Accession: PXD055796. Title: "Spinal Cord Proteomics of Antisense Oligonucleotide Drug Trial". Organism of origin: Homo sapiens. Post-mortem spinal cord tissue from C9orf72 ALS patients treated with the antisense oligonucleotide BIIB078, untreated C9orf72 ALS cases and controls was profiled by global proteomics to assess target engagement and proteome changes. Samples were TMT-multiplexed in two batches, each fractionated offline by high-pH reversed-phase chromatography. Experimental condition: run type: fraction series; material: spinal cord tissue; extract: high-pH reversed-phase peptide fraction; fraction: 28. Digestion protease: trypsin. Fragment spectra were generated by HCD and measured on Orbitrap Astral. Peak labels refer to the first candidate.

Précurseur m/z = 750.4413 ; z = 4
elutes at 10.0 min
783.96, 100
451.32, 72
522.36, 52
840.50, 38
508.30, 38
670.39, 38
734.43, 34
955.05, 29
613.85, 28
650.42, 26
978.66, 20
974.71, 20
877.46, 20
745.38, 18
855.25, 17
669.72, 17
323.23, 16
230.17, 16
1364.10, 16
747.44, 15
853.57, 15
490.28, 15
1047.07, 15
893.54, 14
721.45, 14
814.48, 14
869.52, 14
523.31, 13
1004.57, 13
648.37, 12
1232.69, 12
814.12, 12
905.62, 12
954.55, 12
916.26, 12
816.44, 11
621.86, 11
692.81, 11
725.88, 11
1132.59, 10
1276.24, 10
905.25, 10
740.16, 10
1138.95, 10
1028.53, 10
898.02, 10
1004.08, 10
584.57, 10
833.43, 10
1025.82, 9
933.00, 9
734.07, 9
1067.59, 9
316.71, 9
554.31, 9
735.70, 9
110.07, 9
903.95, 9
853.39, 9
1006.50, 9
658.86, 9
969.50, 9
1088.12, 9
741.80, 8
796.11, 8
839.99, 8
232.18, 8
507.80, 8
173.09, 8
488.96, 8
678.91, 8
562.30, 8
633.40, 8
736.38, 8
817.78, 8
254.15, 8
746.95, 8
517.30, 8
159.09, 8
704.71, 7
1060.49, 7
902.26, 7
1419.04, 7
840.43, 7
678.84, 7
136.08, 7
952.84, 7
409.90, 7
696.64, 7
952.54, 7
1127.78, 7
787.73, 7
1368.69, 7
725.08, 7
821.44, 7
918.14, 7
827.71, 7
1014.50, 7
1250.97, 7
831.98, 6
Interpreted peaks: 451.32 y1 +K(+304.21) | 522.36 y2 +A | 650.42 y3 +Q | 721.45 y4 +A | 893.54 y6 +TA | 508.30 b3(2+) +(+304.21)-DK(+304.21)Y | 613.85 b5(2+) +PN | 670.39 b6(2+) +L | 734.43 b7(2+) +Q | 783.96 b8(2+) +V | 840.50 b9(2+) +I | 954.55 b12(2+) +GGN | 1004.08 b13(2+) +V | 831.98 b9-17(2+) | 136.08 imm(Y)
Interpretation: (+304.21)-DK(+304.21)YPNLQVIGGNVVTAAQAK(+304.21) (0.99)
Modified residues: a TMTpro tag on the N-terminus, a TMTpro tag on K2 and a TMTpro tag on K20
Theoretical neutral mass: 2997.7433 Da
Explained intensity: 36%
Bonds covered: 13 of 19
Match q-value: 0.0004
From protein: Inosine-5'-monophosphate dehydrogenase 2 (IMPDH2, P12268)
Protein positions: 292-311
Species: Homo sapiens
Neutral mass: 2997.736 Da
Residues whose order the peaks leave open: D1-Y3, P4-N5, G10-N12, T15-A16